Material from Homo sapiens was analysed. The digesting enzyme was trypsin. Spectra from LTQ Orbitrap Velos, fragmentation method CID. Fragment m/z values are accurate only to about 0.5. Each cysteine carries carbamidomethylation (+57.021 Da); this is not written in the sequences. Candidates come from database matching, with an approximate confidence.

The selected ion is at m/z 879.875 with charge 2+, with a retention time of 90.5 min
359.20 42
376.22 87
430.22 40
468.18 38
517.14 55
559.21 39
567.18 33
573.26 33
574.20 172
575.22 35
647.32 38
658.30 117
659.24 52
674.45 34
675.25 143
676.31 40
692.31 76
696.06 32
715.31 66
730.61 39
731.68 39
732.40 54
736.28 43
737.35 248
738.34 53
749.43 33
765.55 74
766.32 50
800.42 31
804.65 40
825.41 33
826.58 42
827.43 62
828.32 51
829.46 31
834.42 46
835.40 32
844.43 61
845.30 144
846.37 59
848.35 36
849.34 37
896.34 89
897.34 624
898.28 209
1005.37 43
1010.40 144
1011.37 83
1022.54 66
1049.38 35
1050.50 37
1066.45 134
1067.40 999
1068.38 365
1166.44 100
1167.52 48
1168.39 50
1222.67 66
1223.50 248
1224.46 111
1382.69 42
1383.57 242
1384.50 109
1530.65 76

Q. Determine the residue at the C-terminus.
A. R (arginine).

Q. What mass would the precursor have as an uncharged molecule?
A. It comes to 1757.735 Da, via (m/z − 1.00728) × 2.

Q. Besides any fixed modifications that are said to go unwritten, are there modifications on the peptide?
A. Yes, the following: a heavy SILAC label on R15.

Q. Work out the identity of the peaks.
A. 430.22 y3 +MNR[Label:13C(6)15N(4)] | 517.14 y4 +S | 574.20 y5 +G | 737.35 y6 +Y | 897.34 y7 +C | 1010.40 y8 +I | 1067.40 y9 +G | 1166.44 y10 +V | 1223.50 y11 +G | 1383.57 y12 +C | 1530.65 y13 +F | 376.22 b3 +NNF | 692.31 b6 +CGV | 749.43 b7 +G | 1022.54 b9 +IC | 1049.38 y9-H2O | 1050.50 y9-NH3 | 359.20 b3-NH3 | 675.25 b6-NH3 | 732.40 b7-NH3 | 844.43 b8-H2O | 845.30 b8-NH3 | 1005.37 b9-NH3 | 1168.39 b10-NH3 | 834.42 a8 | 676.31 b6-NH3 isotope | 738.34 y6 isotope | 846.37 b8-NH3 isotope | 898.28 y7 isotope | 1011.37 y8 isotope | 1068.38 y9 isotope | 1384.50 y12 isotope

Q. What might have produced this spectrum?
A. NNFCGVGICYGSMNR[Label:13C(6)15N(4)]
How sure: secure

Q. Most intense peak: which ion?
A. That's y9 at m/z 1067.40, in other words the last 9 residues (GICYGSMNR), charge 1+.

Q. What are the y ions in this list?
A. y3, y4, y5, y6, y7, y8, y9, y10, y11, y12 and y13.

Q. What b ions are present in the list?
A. b3, b6, b7 and b9.